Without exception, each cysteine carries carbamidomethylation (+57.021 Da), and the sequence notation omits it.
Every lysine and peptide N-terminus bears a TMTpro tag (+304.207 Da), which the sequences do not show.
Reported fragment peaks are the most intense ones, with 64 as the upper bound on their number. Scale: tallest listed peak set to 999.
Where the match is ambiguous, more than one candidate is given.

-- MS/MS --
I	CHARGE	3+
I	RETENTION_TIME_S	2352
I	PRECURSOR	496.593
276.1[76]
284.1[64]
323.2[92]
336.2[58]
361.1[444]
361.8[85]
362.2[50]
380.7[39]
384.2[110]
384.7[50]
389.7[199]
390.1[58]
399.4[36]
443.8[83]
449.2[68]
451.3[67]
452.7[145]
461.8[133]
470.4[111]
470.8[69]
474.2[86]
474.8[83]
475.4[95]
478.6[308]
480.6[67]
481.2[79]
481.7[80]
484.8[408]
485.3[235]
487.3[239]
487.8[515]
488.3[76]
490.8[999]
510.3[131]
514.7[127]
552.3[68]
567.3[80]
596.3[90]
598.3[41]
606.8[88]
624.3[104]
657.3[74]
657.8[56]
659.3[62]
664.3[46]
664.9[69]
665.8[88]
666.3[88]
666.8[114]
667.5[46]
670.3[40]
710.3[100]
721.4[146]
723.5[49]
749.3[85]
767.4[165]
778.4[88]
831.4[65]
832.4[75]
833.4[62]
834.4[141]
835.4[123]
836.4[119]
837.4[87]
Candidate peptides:
#1 GSFNGPGGPHTR [99%]
Protein match: Peptidase M6-like domain-containing protein (KY5_8028c, A0A291QND1)
Protein's organism: Streptomyces formicae
Precursor neutral mass: 1486.757 Da
Residues whose order the peaks leave open: G1-S2, P9-H10, T11-R12
Assignments:
  276.1 y2
  284.1 y5^2+
  361.1 y7^2+
  389.7 y8^2+
  449.2 b2
  490.8 parent-18^3+
  510.3 y4
  567.3 y5
  596.3 b3
  606.8 b10^2+
  624.3 y6
  710.3 b4
  721.4 y7
  749.3 b5-18
  767.4 b5
  778.4 y8

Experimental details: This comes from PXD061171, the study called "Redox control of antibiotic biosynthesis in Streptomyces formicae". The sample was sourced from Streptomyces formicae. Sample conditions: material: whole-cell biomass; medium: SFM agar; time: 5 days growth. The sample was digested using trypsin. Instrument used: Orbitrap Eclipse. Fragmentation used: CID. The fragment scans are low resolution (about ±0.5 m/z).